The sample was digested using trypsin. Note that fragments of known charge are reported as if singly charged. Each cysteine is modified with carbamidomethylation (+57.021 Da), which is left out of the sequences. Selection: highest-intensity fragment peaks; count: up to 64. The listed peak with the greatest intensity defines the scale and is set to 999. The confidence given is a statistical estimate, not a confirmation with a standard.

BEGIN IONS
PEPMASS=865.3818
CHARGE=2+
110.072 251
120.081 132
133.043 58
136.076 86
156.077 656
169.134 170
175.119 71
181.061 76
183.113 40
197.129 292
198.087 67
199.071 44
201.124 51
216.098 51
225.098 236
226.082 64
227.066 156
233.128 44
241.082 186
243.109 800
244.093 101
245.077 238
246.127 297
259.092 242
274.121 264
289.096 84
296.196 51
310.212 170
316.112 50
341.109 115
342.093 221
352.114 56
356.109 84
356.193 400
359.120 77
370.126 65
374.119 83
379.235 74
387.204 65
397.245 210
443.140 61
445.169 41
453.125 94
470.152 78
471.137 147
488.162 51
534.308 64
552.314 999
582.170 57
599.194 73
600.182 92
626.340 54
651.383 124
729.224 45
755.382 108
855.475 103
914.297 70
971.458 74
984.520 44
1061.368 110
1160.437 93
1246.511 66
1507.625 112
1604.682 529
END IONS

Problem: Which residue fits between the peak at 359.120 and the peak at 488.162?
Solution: Gap 129.042: glutamate (E), residue mass 129.043.

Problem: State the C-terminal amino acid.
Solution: Histidine [H].

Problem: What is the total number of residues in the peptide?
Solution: The peptide is 15 residues long.

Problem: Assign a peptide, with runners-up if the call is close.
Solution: QDDEEEEGFVPVISH (confidence 0.99)

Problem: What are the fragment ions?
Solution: 110.072 [immonium H] | 120.081 [immonium F] | 156.077 [y1] | 169.134 [internal VP-CO] | 183.113 [internal IS-H2O] | 197.129 [internal VP] | 201.124 [internal IS] | 216.098 [a2] | 225.098 [y2-H2O] | 226.082 [b2-H2O] | 227.066 [b2-NH3] | 241.082 [internal EE-H2O] | 243.109 [y2] | 244.093 [b2] | 245.077 [internal DE] | 259.092 [internal EE] | 296.196 [internal VPV] | 310.212 [internal PVI] | 316.112 [internal EEG] | 341.109 [b3-H2O] | 342.093 [b3-NH3] | 356.109 [internal DEE-H2O] | 356.193 [y3] | 359.120 [b3] | 374.119 [internal DEE] | 397.245 [internal PVIS] | 470.152 [b4-H2O] | 471.137 [b4-NH3] | 488.162 [b4] | 534.308 [y5-H2O] | 552.314 [y5] | 599.194 [b5-H2O] | 600.182 [b5-NH3] | 651.383 [y6] | 729.224 [b6-NH3] | 855.475 [y8] | 914.297 [b8-H2O] | 984.520 [y9] | 1061.368 [b9-H2O] | 1160.437 [b10-H2O]